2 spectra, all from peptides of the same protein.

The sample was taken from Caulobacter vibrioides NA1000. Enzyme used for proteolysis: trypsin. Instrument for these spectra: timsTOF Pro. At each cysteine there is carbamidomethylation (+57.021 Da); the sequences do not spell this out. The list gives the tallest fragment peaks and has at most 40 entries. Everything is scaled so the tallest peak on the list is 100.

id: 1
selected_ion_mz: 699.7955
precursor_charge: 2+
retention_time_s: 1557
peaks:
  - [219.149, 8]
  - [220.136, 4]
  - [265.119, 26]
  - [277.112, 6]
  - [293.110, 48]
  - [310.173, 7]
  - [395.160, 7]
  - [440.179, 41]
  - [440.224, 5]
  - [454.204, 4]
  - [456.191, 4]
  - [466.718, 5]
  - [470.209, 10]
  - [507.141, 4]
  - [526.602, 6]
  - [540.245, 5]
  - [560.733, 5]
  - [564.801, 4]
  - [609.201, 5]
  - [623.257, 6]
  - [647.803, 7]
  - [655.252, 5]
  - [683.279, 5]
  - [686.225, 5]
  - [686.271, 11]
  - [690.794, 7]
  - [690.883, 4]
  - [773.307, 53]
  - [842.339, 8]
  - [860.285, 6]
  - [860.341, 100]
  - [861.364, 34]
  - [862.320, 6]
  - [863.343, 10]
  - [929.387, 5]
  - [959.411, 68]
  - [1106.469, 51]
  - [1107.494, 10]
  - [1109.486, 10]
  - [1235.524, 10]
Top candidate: YEFVSSTDCYK
Match confidence: firm
Other possibilities: -
Annotated peaks:
y2 310.17
y3 470.21
y5 686.27
y6 773.31
y7 860.34
y8 959.41
y9 1106.47
y10 1235.52
b2 293.11
b3 440.18
b8 929.39
y7-H2O 842.34
a2 265.12
parent-H2O++ 690.79

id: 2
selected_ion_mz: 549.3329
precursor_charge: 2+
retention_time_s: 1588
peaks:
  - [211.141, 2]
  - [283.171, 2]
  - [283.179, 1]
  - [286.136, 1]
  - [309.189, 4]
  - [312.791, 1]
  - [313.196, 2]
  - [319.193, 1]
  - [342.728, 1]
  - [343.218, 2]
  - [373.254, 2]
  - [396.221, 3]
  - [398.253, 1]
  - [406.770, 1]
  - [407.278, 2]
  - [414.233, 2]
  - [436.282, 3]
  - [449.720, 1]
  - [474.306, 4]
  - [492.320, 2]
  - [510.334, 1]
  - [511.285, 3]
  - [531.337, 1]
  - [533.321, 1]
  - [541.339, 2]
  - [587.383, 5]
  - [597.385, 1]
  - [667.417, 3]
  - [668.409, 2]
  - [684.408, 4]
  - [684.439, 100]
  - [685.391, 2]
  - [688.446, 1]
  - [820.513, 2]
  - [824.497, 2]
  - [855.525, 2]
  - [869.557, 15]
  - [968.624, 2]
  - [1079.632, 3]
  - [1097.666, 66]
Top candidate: DLGKPLTVVR
Match confidence: firm
Other possibilities: -
Annotated peaks:
y3 373.25
y4 474.31
y5 587.38
y6 684.44
y6++ 342.73
y7++ 406.77
y8 869.56
b3 286.14
b4 414.23
b5 511.29
b8 824.50
y6-NH3 667.42
y7-NH3++ 398.25
b4-H2O 396.22
parent 1097.67

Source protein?
Lysine--tRNA ligase (lysS, B8GXH3).

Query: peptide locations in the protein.
DLGKPLTVVR (132-141), YEFVSSTDCYK (169-179).

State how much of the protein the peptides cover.
21 of 552 amino acid residues (4%).